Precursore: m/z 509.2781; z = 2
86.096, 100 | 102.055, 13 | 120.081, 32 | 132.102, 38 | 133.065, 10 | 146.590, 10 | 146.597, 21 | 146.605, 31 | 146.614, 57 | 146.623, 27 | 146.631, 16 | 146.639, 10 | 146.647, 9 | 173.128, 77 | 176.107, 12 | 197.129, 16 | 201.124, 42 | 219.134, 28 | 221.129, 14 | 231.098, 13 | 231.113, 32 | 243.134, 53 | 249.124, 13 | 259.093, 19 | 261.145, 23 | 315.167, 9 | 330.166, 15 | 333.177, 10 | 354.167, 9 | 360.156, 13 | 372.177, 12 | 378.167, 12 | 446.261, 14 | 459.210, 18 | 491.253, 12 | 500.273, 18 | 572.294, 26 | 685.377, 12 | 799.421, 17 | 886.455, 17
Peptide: SLEEILNSI, probability 0.99
Modifications: none; Chemical formula: C44H76N10O17; Theoretical neutral mass: 1016.5390 Da; Mass error: +2.6 ppm; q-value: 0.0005; Organism: Homo sapiens; Order taken from the database: S1-L2
Marked peaks: 86.10 (imm(L/I)) | 173.13 (a(2)) | 243.13 (internal LE) | 201.12 (b(2)) | 132.10 (y(1)) | 219.13 (y(2)) | 572.29 (b(5)) | 259.09 (internal EE) | 459.21 (b(4)) | 500.27 (parent-H2O++) | 799.42 (b(7)) | 886.46 (b(8)) | 330.17 (b(3)) | 446.26 (y(4)) | 102.06 (imm(E)) | 231.10 (internal EE-CO) | 685.38 (b(6)) | 372.18 (internal LEE) | 333.18 (y(3)) | 354.17 (internal LEE-H2O) | 315.17 (y(3)-H2O)

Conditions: The biological source of the sample is Homo sapiens. Sample details: run type: fraction series; strain: SK-N-MC expressing HLA-A*02:01; material: cells; health: Ewing sarcoma; treatment: interferon gamma; dose: 100 IU/mL; time: 24 h; extract: HLA class I peptides (bb7.2 immunoprecipitation); fraction: 2. The experiment did not involve protease digestion of the sample. Mass spectrometer: Orbitrap Fusion. Fragmentation method: HCD.